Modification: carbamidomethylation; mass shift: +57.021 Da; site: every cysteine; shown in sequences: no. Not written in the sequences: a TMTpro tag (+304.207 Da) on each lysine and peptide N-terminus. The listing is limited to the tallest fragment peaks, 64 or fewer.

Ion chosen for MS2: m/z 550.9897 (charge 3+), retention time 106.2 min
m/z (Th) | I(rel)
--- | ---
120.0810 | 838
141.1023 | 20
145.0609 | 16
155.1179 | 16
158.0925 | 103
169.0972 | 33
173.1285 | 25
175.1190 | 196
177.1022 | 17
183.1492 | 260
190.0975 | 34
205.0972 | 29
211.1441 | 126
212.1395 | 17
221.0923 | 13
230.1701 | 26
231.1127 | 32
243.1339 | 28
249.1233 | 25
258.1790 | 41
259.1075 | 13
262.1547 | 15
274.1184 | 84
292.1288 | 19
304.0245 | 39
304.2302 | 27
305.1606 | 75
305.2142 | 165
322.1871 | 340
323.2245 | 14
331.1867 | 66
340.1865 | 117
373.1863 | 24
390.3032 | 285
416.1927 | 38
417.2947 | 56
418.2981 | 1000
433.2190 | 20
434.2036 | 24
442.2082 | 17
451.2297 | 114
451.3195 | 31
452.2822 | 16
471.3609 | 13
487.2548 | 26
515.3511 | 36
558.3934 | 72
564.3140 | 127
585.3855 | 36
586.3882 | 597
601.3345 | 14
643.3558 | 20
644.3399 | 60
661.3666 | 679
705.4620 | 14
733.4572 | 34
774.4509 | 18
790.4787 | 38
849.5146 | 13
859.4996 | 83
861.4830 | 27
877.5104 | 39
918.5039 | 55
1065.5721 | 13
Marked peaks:
- 418.2981: b1
- 120.0810: imm. F
- 661.3666: y5
- 586.3882: b3
- 322.1871: y2
- 390.3032: a1
- 183.1492: int(IP-CO)
- 175.1190: y1
- 305.2142: whole tag
- 564.3140: y4
- 211.1441: int(IP)
- 340.1865: int(PIE)
- 451.2297: y3
- 158.0925: y1-NH3
- 274.1184: int(FGS-H2O)
- 859.4996: b6-H2O
- 305.1606: y2-NH3
- 558.3934: a3
- 331.1867: y5^2
- 644.3399: y5-NH3
- 918.5039: y8
- 877.5104: b6
- 790.4787: b5
- 515.3511: b2
- 733.4572: b4
- 169.0972: int(PA)
- 205.0972: int(FG)
- 243.1339: int(IE)
- 861.4830: y7
- 487.2548: int(PIEF)
- 373.1863: int(PAFG)
- 434.2036: y3-NH3
- 643.3558: y5-H2O
- 141.1023: int(PA-CO)
- 433.2190: y3-H2O
- 292.1288: int(FGS)
- 774.4509: y6
- 177.1022: int(FG-CO)
- 145.0609: int(GS)
- 705.4620: a4
- 1065.5721: y9
- 849.5146: a6
Proposed peptide: IPAFGSIPIEFR [0.99]
Elemental formula: C73[13C]7H124N16[15N]2O19 | From protein: Xanthine dehydrogenase/oxidase (Xdh, P22985) | Measured neutral mass: 1649.947 Da

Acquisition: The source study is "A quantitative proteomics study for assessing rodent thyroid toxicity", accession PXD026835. Biological source: Rattus norvegicus. Sample details: strain: Wistar (RjHan:WI), male; material: liver; fraction: 1. Digestion: trypsin. Instrument and fragmentation method: Q Exactive HF, HCD.